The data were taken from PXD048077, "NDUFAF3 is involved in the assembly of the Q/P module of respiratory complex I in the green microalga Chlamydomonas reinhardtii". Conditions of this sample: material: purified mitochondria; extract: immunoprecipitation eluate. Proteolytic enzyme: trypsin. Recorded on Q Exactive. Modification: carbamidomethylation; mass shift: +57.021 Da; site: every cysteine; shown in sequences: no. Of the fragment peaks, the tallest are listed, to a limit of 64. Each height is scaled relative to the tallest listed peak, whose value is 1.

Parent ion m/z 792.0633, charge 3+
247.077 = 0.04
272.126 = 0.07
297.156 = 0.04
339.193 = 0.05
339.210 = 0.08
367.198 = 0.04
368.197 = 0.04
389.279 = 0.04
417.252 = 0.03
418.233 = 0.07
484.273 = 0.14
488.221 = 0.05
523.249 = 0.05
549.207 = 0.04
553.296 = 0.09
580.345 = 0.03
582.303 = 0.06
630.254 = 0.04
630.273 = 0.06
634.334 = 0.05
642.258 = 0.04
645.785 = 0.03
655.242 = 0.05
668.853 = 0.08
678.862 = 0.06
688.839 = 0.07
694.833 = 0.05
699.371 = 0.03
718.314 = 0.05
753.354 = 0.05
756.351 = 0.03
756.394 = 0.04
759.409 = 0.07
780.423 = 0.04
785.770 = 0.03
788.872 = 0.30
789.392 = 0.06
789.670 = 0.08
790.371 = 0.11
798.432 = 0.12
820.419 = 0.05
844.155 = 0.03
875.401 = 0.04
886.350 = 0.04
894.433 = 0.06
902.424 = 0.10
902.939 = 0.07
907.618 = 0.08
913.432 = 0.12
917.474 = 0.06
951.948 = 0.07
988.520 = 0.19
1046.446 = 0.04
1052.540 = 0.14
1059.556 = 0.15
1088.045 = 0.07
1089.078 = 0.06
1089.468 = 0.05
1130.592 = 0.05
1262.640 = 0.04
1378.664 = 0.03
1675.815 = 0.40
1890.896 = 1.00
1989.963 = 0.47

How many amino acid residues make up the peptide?
Length: 25 residues.

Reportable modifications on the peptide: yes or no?
No.

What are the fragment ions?
y(5) = 417.252, y(8) +RAD = 759.409, y(10) +AS = 917.474, y(11) +A = 988.520, y(12) +A = 1059.556, y(13) +A = 1130.592, y(15)^2 +DM = 688.839, y(16)^2 +E = 753.354, y(17)^2 +A = 788.872, y(18) +V = 1675.815, y(19)^2 +Q = 902.424, y(20) +S = 1890.896, y(21) +V = 1989.963, b(3) +EAA = 272.126, b(5) +LV = 484.273, b(7) +SQ = 699.371, b(8) +V = 798.432, b(4)-H2O = 367.198, b(6)-H2O = 553.296, b(8)-H2O = 780.423, b(19)-NH3^2 = 913.432, internal DM = 247.077

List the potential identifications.
EAALVSQVAEDMAAAASRADGAAAK
Reliability: very high

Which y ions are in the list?
y5, y8, y10, y11, y12, y13, y15, y16, y17, y18, y19, y20 and y21.

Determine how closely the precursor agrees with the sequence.
The calculated value is m/z 792.0604, and the resulting error is +3.6 ppm.

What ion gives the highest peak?
m/z 1890.896 is identified as y(20), representing the last 20 residues (SQVAEDMAAAASRADGAAAK), charge 1+.